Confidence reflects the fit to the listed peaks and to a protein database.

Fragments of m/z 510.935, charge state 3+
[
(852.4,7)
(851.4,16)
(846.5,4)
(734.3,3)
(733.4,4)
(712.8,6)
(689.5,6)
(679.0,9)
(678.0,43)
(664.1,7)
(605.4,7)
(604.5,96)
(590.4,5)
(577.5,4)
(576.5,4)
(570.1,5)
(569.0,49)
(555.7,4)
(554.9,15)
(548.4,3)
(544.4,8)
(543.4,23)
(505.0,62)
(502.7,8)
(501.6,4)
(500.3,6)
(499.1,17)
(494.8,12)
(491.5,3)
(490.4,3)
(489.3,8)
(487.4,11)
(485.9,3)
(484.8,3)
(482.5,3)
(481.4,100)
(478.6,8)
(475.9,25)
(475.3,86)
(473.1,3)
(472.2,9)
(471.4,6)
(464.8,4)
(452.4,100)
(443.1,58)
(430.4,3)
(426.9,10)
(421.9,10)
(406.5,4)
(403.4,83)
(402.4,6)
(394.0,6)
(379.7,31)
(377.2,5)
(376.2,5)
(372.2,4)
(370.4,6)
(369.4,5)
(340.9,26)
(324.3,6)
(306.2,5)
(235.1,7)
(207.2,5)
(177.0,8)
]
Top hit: [TMT6plex]-SLLHGDFHAFSA
Confidence: 99%
Mods: a TMT 6/10/11-plex tag on the N-terminus
Cleavages seen: 8 of 11
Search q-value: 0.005
Taxon: Homo sapiens
Observed mass: 1529.783 Da
Termini: one end was not made by the enzyme
Identified fragments:
177.0: y2
306.2: y3-18
324.3: y3
379.7: b8^3
403.4: b9^3
426.9: b6^2
430.4: b2
452.4: b10^3
481.4: b11^3
494.8: y9^2
505.0: prec-18^3
543.4: b3
544.4: b3 iso1
569.0: b8^2
604.5: b9^2
678.0: b10^2
851.4: y8

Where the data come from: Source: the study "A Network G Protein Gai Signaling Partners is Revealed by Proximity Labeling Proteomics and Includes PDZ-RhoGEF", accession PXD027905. Source organism: Homo sapiens. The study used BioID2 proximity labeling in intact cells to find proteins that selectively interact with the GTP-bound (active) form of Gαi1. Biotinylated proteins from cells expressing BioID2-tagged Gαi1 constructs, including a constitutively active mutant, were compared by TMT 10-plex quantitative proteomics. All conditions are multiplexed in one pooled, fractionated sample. Cleavage enzyme: trypsin. The mass spectrometer used was Orbitrap Fusion, with CID as the fragmentation method. Fragment tolerance: 0.5 m/z.